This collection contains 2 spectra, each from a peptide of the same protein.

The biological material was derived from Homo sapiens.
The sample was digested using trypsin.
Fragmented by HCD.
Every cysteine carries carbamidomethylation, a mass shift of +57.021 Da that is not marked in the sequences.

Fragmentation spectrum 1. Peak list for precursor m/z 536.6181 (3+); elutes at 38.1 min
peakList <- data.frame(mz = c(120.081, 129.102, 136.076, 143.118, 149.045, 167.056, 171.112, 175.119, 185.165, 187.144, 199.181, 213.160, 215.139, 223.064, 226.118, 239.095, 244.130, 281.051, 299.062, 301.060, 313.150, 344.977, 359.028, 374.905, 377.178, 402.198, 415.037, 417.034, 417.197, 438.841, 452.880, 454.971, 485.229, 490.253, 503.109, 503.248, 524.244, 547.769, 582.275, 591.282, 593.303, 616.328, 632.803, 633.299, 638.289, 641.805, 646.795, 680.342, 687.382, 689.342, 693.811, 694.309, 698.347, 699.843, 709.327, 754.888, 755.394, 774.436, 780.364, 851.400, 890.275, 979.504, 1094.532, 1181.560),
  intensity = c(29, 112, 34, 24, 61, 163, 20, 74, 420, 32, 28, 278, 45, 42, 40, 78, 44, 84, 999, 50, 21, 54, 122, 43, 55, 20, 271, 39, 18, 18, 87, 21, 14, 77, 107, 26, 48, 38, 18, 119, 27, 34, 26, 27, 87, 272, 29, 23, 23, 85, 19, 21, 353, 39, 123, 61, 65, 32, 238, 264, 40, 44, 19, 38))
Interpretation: VLLTSDKAAANFSDR
P(correct): 99%
Assignments: 175.12 (y1); 377.18 (y3); 524.24 (y4); 638.29 (y5); 709.33 (y6); 780.36 (y7); 851.40 (y8); 979.50 (y9); 490.25 (y9++); 1094.53 (y10); 547.77 (y10++); 1181.56 (y11); 591.28 (y11++); 641.81 (y12++); 698.35 (y13++); 754.89 (y14++); 213.16 (b2); 417.20 (y8-H2O++); 582.28 (y11-H2O++); 632.80 (y12-H2O++); 689.34 (y13-H2O++); 185.17 (a2); 187.14 (int LT-CO); 215.14 (int LT); 244.13 (int DK); 402.20 (int SDKA); 120.08 (immonium F); 633.30 (y12-H2O++ M+1); 755.39 (y14++ M+1)

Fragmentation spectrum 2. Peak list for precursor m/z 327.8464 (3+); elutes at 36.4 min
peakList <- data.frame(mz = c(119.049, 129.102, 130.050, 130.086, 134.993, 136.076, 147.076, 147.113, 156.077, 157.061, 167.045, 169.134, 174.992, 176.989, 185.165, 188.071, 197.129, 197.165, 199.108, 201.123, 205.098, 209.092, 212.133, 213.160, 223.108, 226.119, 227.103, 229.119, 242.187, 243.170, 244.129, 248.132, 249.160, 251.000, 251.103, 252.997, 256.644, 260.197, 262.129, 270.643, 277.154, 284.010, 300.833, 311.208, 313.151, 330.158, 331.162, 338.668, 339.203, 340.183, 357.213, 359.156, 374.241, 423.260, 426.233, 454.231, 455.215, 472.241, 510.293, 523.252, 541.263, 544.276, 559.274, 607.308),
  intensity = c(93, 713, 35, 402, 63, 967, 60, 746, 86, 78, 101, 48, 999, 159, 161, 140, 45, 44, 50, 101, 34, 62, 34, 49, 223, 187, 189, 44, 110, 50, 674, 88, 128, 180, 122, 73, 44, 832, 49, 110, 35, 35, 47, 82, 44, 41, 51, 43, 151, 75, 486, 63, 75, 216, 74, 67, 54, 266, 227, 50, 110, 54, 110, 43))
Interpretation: KDLDSYLK
P(correct): 99%
Assignments: 147.11 (y1); 260.20 (y2); 423.26 (y3); 212.13 (y3++); 510.29 (y4); 244.13 (b2); 357.21 (b3); 472.24 (b4); 559.27 (b5); 129.10 (y1-H2O); 130.09 (y1-NH3); 242.19 (y2-H2O); 243.17 (y2-NH3); 607.31 (y5-H2O); 226.12 (b2-H2O); 227.10 (b2-NH3); 339.20 (b3-H2O); 340.18 (b3-NH3); 454.23 (b4-H2O); 455.22 (b4-NH3); 541.26 (b5-H2O); 201.12 (int DL-CO); 223.11 (int SY-CO); 229.12 (int DL); 249.16 (int YL-CO); 251.10 (int SY); 277.15 (int YL); 136.08 (immonium Y)

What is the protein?
CCR4-NOT transcription complex subunit 1 (CNOT1, A5YKK6).